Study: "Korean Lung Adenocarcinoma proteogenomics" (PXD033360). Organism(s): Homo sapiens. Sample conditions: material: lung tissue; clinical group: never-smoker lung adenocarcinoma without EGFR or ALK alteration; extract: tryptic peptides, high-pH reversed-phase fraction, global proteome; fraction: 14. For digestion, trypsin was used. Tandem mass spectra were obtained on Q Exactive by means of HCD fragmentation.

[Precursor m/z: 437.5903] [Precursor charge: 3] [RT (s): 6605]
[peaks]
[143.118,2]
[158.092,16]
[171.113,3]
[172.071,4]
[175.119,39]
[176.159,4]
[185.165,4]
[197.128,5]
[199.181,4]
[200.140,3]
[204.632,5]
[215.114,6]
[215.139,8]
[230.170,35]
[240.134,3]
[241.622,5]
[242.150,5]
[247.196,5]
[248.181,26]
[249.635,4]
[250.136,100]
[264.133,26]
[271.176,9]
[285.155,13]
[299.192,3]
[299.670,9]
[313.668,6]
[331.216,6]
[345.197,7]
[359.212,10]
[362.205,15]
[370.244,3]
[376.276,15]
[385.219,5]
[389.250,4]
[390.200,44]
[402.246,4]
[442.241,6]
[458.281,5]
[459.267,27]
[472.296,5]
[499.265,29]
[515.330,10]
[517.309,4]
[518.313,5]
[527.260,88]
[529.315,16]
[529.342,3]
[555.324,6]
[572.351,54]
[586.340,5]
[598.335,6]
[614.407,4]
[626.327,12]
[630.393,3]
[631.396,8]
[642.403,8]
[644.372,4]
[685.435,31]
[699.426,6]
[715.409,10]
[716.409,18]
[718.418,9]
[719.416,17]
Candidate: [TMT6plex]-C[Carbamidomethyl]HVILGNLR (0.99)
PTMs: a TMT 6/10/11-plex tag on the N-terminus and carbamidomethylation on C1
Monoisotopic mass: 1309.7492 Da
Error: -0.1 ppm
Explained intensity: 56%
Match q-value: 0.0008
Source protein: Polyprenal reductase (SRD5A3, Q9H8P0)
Protein positions: 220-228
Species: Homo sapiens
Neutral mass: 1309.749 Da
Explained peaks: 143.118: internal-LG-CO; 158.092: y1-NH3; 171.113: internal-LG; 172.071: internal-GN; 175.119: y1; 230.170: cleaved tag; 264.133: b2++; 271.176: y2-NH3; 285.155: internal-LGN; 313.668: b3++; 362.205: a1; 385.219: y3-NH3; 390.200: b1; 402.246: y3; 442.241: y4-NH3; 459.267: y4; 499.265: a2; 527.260: b2; 555.324: y5-NH3; 572.351: y5; 598.335: a3; 626.327: b3; 685.435: y6